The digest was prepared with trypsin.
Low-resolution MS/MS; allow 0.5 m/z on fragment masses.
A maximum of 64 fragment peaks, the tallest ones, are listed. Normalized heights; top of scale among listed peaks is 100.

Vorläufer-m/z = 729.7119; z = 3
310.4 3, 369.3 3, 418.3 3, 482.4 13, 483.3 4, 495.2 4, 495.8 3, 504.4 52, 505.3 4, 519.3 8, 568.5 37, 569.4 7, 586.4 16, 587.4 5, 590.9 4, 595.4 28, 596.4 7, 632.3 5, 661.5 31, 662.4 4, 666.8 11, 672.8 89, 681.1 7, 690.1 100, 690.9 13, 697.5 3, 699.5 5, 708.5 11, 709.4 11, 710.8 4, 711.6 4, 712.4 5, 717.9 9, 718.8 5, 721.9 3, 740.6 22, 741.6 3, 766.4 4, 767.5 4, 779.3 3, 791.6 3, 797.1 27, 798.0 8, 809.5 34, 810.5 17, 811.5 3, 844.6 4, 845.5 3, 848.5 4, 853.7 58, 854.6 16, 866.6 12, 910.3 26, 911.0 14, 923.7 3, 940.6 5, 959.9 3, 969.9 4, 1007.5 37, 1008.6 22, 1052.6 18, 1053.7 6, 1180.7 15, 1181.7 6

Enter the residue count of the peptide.
The peptide has 21 residues.

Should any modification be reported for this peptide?
Negative.

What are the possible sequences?
GDPVIIITGWKPGSGSTNTMR
Confidence: confident, 99%

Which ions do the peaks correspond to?
- 369.3: b4
- 482.4: b5
- 483.3: b5 iso1
- 504.4: y10++
- 568.5: y11++
- 590.9: b11++
- 595.4: b6
- 596.4: b6 iso1
- 661.5: y12++
- 672.8: y19+++
- 690.1: y13++
- 708.5: b7
- 740.6: y14++
- 766.4: y7
- 791.6: b8-H2O
- 797.1: y15++
- 809.5: b8
- 810.5: b8 iso1
- 848.5: b9-H2O
- 853.7: y16++
- 866.6: b9
- 910.3: y17++
- 1007.5: y10
- 1008.6: y10 iso1
- 1052.6: b10
- 1053.7: b10 iso1
- 1180.7: b11
- 1181.7: b11 iso1

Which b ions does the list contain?
b4, b5, b6, b7, b8, b9, b10 and b11.

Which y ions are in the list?
y7, y10, y11, y12, y13, y14, y15, y16, y17 and y19.

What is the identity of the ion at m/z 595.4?
m/z 595.4 is assigned as b6, that is, the first 6 residues (GDPVII), charge 1+.